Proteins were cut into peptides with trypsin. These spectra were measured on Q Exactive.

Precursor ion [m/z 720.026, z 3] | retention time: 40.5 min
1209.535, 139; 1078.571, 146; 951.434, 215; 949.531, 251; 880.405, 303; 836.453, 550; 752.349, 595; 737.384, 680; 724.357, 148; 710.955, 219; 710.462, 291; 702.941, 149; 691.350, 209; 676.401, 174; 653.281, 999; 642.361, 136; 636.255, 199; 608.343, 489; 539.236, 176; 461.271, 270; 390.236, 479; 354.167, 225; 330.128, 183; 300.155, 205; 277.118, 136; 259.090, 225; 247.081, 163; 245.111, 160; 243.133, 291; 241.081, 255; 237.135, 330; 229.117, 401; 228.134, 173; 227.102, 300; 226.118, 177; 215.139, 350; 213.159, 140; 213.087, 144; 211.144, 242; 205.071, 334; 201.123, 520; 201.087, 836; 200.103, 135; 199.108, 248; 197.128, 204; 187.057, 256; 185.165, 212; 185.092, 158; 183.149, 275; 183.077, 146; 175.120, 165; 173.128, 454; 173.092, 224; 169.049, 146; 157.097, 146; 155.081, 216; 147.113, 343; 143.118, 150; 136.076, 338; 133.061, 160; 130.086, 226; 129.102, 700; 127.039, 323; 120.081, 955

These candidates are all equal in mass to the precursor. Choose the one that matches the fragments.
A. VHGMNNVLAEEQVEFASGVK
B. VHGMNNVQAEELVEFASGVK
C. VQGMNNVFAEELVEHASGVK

It is B, VHGMNNVQAEELVEFASGVK. Matches (b and y ions) = 10 for A, 15 for B and 4 for C.

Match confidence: 99%
Peak assignments: 147.113 (y1+), 390.236 (y4+), 461.271 (y5+), 608.343 (y6+), 737.384 (y7+), 836.453 (y8+), 949.531 (y9+), 1078.571 (y10+), 237.135 (b2+), 539.236 (b5+), 653.281 (b6+), 752.349 (b7+), 880.405 (b8+), 951.434 (b9+), 1209.535 (b11+), 129.102 (y1-H2O+), 130.086 (y1-NH3+), 636.255 (b6-NH3+), 724.357 (a7+), 330.128 (AEE internal), 120.081 (immonium F)